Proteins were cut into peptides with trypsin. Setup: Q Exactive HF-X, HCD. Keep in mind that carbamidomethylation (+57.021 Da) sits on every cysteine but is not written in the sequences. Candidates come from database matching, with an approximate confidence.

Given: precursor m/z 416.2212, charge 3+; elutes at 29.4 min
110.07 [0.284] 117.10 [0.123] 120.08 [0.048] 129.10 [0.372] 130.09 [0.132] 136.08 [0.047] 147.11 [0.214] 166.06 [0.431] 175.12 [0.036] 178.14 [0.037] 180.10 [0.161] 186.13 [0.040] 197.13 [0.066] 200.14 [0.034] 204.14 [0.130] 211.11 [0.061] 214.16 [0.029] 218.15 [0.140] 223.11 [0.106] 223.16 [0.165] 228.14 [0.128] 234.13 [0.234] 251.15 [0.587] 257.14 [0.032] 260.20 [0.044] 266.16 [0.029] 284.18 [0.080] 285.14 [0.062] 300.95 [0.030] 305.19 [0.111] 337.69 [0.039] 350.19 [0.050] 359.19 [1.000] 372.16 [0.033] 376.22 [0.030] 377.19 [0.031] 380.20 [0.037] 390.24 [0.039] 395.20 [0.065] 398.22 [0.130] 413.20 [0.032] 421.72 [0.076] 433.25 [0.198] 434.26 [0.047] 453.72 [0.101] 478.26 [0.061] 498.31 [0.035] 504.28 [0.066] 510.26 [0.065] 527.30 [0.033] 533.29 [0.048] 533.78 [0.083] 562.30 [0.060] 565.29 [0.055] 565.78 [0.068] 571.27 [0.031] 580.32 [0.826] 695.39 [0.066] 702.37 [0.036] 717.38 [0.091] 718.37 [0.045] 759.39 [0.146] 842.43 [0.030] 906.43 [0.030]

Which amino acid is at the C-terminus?
It is lysine (K).

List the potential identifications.
1) VQLM(+15.99)GGM(+15.99)TLHK [99%]

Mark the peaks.
y1 +K at 147.11, y2 +H at 284.18, y4 +TL at 498.31, y6 +GM(+15.99) at 702.37, y7 +G at 759.39, y8 +M(+15.99) at 906.43, y8^2+ at 453.72, y9^2+ +L at 510.26, b2 +VQ at 228.14, y1-H2O at 129.10, y1-NH3 at 130.09, y2-H2O at 266.16, y7-CH4SO at 695.39, y8-CH4SO at 842.43, y8-CH4SO^2+ at 421.72, y9-CH4SO^2+ at 478.26, y10-H2O^2+ at 565.29, y10-NH3^2+ at 565.78, b2-NH3 at 211.11, a2 at 200.14, H immonium at 110.07

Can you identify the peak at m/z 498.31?
You are looking at y4 at m/z 498.31, which corresponds to the last 4 residues (TLHK), charge 1+.

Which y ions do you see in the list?
y1, y2, y4, y6, y7, y8 and y9.

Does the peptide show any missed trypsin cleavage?
Zero.